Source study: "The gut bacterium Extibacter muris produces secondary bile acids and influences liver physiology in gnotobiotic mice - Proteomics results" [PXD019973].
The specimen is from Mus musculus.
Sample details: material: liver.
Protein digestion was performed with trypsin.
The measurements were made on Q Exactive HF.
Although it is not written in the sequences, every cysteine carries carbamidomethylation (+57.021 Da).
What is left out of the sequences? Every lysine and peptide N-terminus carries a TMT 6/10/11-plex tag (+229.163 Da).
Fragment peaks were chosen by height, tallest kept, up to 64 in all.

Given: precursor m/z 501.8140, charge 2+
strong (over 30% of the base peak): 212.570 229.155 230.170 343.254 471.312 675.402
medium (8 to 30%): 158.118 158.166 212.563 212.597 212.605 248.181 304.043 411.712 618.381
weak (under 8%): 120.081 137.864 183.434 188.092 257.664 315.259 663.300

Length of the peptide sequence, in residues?
7 residues in total.

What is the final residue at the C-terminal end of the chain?
That is leucine or isoleucine (L/I).

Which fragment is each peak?
F immonium at 120.08 | y_2 at 229.16 | intact tag at 230.17 | a_1 at 315.26 | b_1 at 343.25 | b_2 at 471.31 | b_3 at 618.38 | b_4 at 675.40

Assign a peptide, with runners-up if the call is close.
IQFGVPL, probability 98%